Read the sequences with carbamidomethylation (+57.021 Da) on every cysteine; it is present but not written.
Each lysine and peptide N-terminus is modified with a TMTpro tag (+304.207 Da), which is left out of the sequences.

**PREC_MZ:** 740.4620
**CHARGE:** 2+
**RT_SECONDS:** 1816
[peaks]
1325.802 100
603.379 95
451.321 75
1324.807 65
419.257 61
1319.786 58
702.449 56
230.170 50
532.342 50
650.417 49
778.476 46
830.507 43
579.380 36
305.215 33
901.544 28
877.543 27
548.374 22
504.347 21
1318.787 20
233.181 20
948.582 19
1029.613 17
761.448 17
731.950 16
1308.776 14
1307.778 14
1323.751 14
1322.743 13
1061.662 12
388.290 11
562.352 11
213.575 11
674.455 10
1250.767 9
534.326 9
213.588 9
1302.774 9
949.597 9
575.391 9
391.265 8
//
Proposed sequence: NLAVQAQK - 99%
Calculated mass: 1478.9066 Da
Precursor mass error: +1.9 ppm
From protein: Tumor necrosis factor alpha-induced protein 8 (TNFAIP8, O95379)
Position in protein: 20-27
Observed mass: 1478.909 Da
Peak assignments: 451.321 [y1], 579.380 [y2], 650.417 [y3], 778.476 [y4], 877.543 [y5], 948.582 [y6], 1061.662 [y7], 419.257 [b1], 532.342 [b2], 603.379 [b3], 702.449 [b4], 830.507 [b5], 901.544 [b6], 562.352 [y2-NH3], 761.448 [y4-NH3], 391.265 [a1], 504.347 [a2], 674.455 [a4], 731.950 [precursor-NH3^2+], 305.215 [intact tag]

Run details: Sample origin: Homo sapiens. Sample conditions: material: cells; health: childhood B cell precursor acute lymphoblastic leukemia; extract: soluble protein after heat treatment; fraction: 56. The sample was digested using trypsin. Spectra from Q Exactive HF, fragmentation method HCD.